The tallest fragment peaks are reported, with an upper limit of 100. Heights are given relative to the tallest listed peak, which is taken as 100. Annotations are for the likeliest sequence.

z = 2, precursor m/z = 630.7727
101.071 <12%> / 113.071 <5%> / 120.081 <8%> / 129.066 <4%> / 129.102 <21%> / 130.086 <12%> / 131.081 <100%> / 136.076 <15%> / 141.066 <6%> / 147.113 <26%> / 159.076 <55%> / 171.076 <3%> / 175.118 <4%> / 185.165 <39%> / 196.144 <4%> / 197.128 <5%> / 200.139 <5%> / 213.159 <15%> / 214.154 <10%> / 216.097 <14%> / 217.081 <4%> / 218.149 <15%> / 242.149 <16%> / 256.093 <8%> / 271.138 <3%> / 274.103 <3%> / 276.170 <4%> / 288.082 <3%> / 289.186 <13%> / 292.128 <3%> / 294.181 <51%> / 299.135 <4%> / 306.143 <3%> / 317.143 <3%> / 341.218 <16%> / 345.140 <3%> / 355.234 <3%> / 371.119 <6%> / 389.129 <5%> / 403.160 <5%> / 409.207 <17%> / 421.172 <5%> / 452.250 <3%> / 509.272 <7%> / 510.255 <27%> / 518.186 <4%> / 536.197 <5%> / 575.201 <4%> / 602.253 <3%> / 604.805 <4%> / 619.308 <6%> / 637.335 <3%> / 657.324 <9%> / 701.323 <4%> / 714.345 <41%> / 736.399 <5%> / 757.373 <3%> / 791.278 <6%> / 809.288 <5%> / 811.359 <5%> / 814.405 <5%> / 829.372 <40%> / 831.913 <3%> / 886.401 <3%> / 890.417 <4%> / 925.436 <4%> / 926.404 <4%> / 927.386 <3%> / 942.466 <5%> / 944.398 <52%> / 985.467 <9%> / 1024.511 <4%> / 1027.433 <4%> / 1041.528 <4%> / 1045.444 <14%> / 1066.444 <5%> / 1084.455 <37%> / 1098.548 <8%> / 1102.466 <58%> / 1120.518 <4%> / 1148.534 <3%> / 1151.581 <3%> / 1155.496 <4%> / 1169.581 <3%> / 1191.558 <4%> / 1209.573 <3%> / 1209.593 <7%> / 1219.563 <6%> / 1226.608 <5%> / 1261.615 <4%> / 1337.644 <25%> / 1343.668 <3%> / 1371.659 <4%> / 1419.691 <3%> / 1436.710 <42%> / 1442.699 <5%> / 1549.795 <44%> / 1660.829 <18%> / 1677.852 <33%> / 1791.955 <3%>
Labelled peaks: 147.113 y1 +K, 294.181 y2 +F, 409.207 y3 +D, 510.255 y4 +T, 657.324 y5 +F, 714.345 y6 +G, 829.372 y7 +D, 944.398 y8 +D, 1045.444 y9 +T, 1102.466 y10 +G, 159.076 b2 +SA, 216.097 b3 +G, 317.143 b4 +T, 129.102 y1-H2O, 130.086 y1-NH3, 276.170 y2-H2O, 811.359 y7-H2O, 1027.433 y9-H2O, 1084.455 y10-H2O, 1155.496 y11-H2O, 141.066 b2-H2O, 299.135 b4-H2O, 131.081 a2, 101.071 internal AG-CO, 129.066 internal AG, 217.081 internal TD, 256.093 internal GTD-H2O, 274.103 internal GTD, 288.082 internal DDG, 306.143 internal GFT, 345.140 internal AGTD, 389.129 internal GTDD, 421.172 internal DGFT, 120.081 immonium F
Sequence: SAGTDDGFTDFK, secure
Modified residues: none | Elemental formula: C54H77N13O22 | Calculated monoisotopic mass: 1259.5306 Da | Precursor mass error: +0.2 ppm | Bonds covered: 10 of 11 | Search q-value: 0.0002 | Residues whose order the peaks leave open: S1-A2

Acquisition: Proteolysis: trypsin. Run on Orbitrap Fusion Lumos.